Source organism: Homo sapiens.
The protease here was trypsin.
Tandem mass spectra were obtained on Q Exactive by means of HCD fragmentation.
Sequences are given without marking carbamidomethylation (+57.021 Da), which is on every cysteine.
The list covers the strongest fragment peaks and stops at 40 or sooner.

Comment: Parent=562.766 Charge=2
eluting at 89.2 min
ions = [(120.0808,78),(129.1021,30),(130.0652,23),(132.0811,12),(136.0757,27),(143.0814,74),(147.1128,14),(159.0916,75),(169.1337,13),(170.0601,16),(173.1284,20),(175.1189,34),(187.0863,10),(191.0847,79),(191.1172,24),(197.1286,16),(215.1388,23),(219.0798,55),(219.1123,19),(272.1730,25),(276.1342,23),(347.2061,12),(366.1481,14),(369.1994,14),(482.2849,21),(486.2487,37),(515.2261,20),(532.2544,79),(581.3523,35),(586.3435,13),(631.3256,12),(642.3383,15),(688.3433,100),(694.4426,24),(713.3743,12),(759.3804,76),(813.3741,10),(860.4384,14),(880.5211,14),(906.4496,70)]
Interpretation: SMFAGVPT(fo)MR - 85%
Elemental formula: C48H77N13O14S2
Monoisotopic mass: 1123.5154 Da
Cleavages seen: 6 of 9
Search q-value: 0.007
From protein: Surfeit locus protein 4 (SURF4, O15260)
Residues: 140-149
Organism: Homo sapiens
Observed mass: 1123.517 Da
Residues the ladder does not order: S1-M2, P7-M9
Explained peaks:
120.08  Imm-F
169.13  internal VP-CO
175.12  y1
191.08  a2
191.12  internal FA-CO
197.13  internal VP
219.08  b2
219.11  internal FA
276.13  internal FAG
366.15  b3
515.23  y4-NH3
532.25  y4
631.33  y5
688.34  y6
759.38  y7
906.45  y8